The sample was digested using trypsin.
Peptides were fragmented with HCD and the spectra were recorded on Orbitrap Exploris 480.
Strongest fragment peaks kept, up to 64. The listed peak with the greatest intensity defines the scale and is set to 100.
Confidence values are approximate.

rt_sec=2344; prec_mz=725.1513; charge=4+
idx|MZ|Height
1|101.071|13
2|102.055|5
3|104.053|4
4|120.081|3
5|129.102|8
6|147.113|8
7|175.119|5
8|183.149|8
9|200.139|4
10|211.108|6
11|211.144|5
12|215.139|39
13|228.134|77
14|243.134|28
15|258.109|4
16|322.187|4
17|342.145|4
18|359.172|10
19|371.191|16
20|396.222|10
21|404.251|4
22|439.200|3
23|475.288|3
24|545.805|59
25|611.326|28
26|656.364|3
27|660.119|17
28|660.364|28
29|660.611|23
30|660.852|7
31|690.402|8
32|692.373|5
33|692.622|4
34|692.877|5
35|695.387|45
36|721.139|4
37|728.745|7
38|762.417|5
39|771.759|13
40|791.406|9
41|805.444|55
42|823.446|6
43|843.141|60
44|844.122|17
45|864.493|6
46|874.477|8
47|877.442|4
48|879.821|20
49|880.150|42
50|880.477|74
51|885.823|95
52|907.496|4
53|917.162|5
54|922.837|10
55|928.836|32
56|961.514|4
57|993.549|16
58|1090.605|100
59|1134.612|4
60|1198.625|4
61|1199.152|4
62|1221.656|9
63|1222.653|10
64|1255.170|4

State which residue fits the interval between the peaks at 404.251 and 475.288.
Observed difference: 71.037. Matching residue: alanine (A). Residue mass: 71.037.

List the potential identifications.
LEQLTEDLLDRTRKPVLDCIAASGLK
Conf.: 0.99
Also possible: nothing close

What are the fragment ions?
y24 3+ = 885.823, y23 3+ = 843.141, y22 3+ = 805.444, a2 = 215.139, y25 3+ = 928.836, b2 = 243.134, b3 = 371.191, y21 3+ = 771.759, Imm-Q = 101.071, y1-H2O = 129.102, y19 3+ = 690.402, y1 = 147.113, y20 3+ = 728.745, y16 2+ = 864.493, y8 = 762.417, Imm-E = 102.055, y4 = 404.251, y9 = 877.442, y22-NH3 2+ = 1199.152, y5 = 475.288
Likely co-fragmented peptide: LNMPLGQPYLFR (2+), giving y1 = 175.119, b2 = 228.134, y2 = 322.187, b3 = 359.172, y5 = 695.387, y6 = 823.446, y8 = 993.549, y9 = 1090.605